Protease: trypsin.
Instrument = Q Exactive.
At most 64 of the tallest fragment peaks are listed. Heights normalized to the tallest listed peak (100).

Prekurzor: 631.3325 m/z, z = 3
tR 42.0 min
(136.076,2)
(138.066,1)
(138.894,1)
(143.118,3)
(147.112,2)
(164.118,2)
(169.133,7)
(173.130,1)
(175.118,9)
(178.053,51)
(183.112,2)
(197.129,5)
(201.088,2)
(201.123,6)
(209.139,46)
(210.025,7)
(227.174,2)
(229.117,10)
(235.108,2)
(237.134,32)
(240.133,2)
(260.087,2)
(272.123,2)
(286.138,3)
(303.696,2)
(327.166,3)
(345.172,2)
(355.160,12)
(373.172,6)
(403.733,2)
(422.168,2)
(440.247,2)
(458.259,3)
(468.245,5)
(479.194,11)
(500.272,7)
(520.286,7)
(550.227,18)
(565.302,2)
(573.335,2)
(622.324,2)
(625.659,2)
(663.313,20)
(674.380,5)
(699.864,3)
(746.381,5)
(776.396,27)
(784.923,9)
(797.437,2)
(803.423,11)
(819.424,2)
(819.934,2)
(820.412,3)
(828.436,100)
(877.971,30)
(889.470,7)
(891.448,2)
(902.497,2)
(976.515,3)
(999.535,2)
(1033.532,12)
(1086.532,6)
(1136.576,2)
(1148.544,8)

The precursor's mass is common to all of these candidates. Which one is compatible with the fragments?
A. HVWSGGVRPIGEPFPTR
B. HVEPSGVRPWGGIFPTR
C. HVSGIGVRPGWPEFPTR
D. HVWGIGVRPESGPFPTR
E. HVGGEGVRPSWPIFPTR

Select C (HVSGIGVRPGWPEFPTR). The counts of b and y ions that match are 7 for A, 5 for B, 10 for C, 5 for D and 7 for E.

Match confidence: very likely, 90%
What each peak is: 828.44 (y15(2+)); 209.14 (a2); 237.13 (b2); 877.97 (y16(2+)); 776.40 (y14-NH3(2+)); 784.92 (y14(2+)); 175.12 (y1); 520.29 (y4); 1086.53 (y9); 746.38 (y6); 699.86 (y12(2+)); 819.42 (y15-H2O(2+)); 565.30 (b11-NH3(2+)); 625.66 (precursor-NH3(3+)); 403.73 (b8(2+))
Probably co-isolated: DFPVETSPLTR [z=2] - 573.34 (y5); 674.38 (y6); 803.42 (y7); 902.50 (y8)